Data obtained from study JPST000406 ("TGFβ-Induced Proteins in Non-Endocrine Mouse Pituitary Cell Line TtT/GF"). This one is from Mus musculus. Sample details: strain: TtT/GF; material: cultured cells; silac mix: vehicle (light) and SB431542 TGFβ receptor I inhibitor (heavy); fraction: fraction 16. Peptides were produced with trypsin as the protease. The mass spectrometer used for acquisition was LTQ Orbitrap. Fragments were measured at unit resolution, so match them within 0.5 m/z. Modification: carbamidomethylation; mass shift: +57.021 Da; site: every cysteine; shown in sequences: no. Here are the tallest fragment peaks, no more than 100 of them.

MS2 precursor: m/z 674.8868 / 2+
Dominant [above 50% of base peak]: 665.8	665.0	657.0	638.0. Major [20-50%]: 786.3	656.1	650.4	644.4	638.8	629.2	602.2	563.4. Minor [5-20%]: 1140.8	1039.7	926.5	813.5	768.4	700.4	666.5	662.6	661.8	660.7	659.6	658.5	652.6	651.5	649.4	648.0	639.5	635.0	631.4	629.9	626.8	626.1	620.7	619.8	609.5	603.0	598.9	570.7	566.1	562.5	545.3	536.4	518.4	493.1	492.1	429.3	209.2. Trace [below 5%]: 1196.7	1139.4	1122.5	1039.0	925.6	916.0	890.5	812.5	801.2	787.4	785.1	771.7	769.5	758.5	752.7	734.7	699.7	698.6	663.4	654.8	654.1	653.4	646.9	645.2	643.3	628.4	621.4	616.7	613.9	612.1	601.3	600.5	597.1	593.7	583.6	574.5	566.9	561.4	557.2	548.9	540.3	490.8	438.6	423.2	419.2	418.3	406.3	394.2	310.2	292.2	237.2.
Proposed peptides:
  AHTLILHPPSEK[+6.0201], probability 99%
Modifications: a heavy SILAC label on K12; Chemical formula: C55[13C]6H99N17O17; Precursor mass error: -1.2 ppm; Intensity explained: 27%; Backbone bonds with an ion: 8 of 11; Stretches of unproven order: P8-E11
Identified fragments: 209.2 (b_2), 292.2 (b_3-H2O), 310.2 (b_3), 518.4 (b_5-H2O), 536.4 (b_5), 545.3 (y_5-H2O), 563.4 (y_5), 621.4 (a_6), 631.4 (b_6-H2O), 639.5 (y_11^2), 649.4 (b_6), 665.8 (precursor-H2O^2), 700.4 (y_6), 758.5 (a_7), 768.4 (b_7-H2O), 769.5 (b_7-H2O M+1), 813.5 (y_7), 926.5 (y_8), 1039.7 (y_9), 1140.8 (y_10), 1196.7 (b_11)